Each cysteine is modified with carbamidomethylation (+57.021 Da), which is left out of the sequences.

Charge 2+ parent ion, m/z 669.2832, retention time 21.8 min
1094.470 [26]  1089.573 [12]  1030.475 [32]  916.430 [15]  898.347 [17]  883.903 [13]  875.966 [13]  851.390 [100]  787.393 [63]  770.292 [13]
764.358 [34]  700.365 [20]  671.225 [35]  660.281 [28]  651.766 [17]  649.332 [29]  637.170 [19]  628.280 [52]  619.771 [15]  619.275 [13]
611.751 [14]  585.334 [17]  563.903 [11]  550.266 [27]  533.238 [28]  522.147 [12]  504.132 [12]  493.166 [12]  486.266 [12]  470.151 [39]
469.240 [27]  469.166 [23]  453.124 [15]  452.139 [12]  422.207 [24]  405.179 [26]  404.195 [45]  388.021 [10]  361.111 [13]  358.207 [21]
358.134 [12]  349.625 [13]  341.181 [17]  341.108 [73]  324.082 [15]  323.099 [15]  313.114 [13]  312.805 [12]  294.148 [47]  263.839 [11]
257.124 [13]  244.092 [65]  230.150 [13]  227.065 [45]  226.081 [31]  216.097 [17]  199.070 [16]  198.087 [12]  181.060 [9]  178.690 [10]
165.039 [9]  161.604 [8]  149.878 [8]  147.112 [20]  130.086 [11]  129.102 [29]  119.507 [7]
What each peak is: 147.112 [y1], 294.148 [y2], 422.207 [y3], 550.266 [y4], 649.332 [y5], 764.358 [y6], 851.390 [y7], 1094.470 [y9], 244.092 [b2], 358.134 [b3], 129.102 [y1-H2O], 130.086 [y1-NH3], 230.150 [y2-CH4SO], 358.207 [y3-CH4SO], 404.195 [y3-H2O], 405.179 [y3-NH3], 486.266 [y4-CH4SO], 533.238 [y4-NH3], 585.334 [y5-CH4SO], 700.365 [y6-CH4SO], 787.393 [y7-CH4SO], 916.430 [y8-CH4SO], 1030.475 [y9-CH4SO], 226.081 [b2-H2O], 227.065 [b2-NH3], 341.108 [b3-NH3], 469.166 [b4-H2O], 470.151 [b4-NH3], 671.225 [b6-H2O], 770.292 [b7-H2O], 898.347 [b8-H2O], 216.097 [a2], 660.281 [parent-H2O++], 257.124 [int QQ]
Peptide candidates:
1. QDNESDVQQM(+15.99)K (prob. 99%)
Elemental formula: C51H84N16O24S; Monoisotopic mass: 1336.5565 Da; Precursor mass error: -3.5 ppm; Intensity explained: 69%; Bonds covered: 9 of 10; Species: Flavobacterium johnsoniae; Precursor neutral mass: 1336.552 Da

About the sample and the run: The sample comes from Flavobacterium johnsoniae UW101. Recorded for this sample: strain: UW101; extract: SDS-PAGE gel bands, trypsin digest. Digestion protease: trypsin. Acquisition instrument: Orbitrap Fusion Lumos.